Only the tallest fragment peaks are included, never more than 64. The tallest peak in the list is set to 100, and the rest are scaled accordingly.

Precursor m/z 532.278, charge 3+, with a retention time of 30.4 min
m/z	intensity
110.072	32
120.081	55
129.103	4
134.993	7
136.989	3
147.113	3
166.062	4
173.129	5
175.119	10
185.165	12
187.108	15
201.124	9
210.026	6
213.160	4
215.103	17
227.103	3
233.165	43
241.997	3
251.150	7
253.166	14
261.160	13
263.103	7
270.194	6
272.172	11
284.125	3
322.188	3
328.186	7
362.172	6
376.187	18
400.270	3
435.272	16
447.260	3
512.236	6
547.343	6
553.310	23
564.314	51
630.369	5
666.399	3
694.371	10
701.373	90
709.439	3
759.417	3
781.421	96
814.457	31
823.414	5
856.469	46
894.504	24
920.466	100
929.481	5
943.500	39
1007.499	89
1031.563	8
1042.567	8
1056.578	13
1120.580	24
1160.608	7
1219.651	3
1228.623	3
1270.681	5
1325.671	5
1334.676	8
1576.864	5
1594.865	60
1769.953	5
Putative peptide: LFDVISPEM[Oxidation]FKPR (confidence 0.90)
PTMs: oxidation on M9
Calculated monoisotopic mass: 1593.8225 Da
Intensity explained: 45%
Cleavages seen: 10 of 12
Species: Acanthamoeba castellanii
Neutral mass: 1593.812 Da
Peak annotations:
120.081	immonium F
175.119	y(1)
233.165	a(2)
261.160	b(2)
272.172	y(2)
328.186	internal-DVI
362.172	internal-FDV
376.187	b(3)
400.270	y(3)
630.369	y(5)-CH4SO
694.371	y(5)
759.417	y(6)-CH4SO
823.414	y(6)
856.469	y(7)-CH4SO
920.466	y(7)
943.500	y(8)-CH4SO
1007.499	y(8)
1056.578	y(9)-CH4SO
1120.580	y(9)
1219.651	y(10)
1270.681	y(11)-CH4SO
1334.676	y(11)
Probably mixed in: IRPADLDIHELFR [z=3] - b(2) 270.194, y(2) 322.188, y(3) 435.272, b(5) 553.310, y(4) 564.314, b(6) 666.399, y(5) 701.373, b(7) 781.421, y(6) 814.457, b(8) 894.504, y(7) 929.481, b(9) 1031.563, y(8) 1042.567, b(10) 1160.608

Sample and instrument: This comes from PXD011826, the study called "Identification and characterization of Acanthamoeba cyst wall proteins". The sample derives from Acanthamoeba castellanii str. Neff. Recorded for this sample: strain: Neff; material: purified mature cyst walls. Peptides were generated by digestion with trypsin.